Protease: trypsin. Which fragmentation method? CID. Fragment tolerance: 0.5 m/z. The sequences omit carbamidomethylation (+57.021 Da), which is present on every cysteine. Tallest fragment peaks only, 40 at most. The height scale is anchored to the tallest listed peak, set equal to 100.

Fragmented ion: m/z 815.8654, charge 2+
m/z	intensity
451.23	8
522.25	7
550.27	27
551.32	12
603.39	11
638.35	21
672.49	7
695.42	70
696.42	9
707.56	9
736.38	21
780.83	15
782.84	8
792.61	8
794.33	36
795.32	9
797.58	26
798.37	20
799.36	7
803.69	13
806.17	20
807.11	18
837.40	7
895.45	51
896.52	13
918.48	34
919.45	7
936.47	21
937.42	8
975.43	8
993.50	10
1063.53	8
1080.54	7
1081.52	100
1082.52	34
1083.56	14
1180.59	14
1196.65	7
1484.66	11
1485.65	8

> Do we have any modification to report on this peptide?
Modifications to report: none.

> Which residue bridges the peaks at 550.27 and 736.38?
The peaks are 186.11 apart, matching tryptophan (W) with residue mass 186.08.

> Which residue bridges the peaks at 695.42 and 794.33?
Gap of 98.91 observed, consistent with residue mass 99.07 for valine (V).

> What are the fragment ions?
551.32 is y4 | 638.35 is y5 +S | 695.42 is y6 +G | 794.33 is y7 +V | 895.45 is y8 +T | 1081.52 is y9 +W | 1180.59 is y10 +V | 672.49 is y11²⁺ +Y | 451.23 is b4 | 550.27 is b5 +V | 736.38 is b6 +W | 837.40 is b7 +T | 936.47 is b8 +V | 993.50 is b9 +G | 1080.54 is b10 +S | 1484.66 is b13 +CLM | 1063.53 is y9-H2O | 918.48 is b8-H2O | 975.43 is b9-H2O | 522.25 is a5 | 696.42 is y6 M+1 | 795.32 is y7 M+1 | 896.52 is y8 M+1 | 937.42 is b8 M+1 | 1082.52 is y9 M+1 | 1485.65 is b13 M+1

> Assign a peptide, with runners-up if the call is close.
DGDYVWTVGSCLMK, probability 99%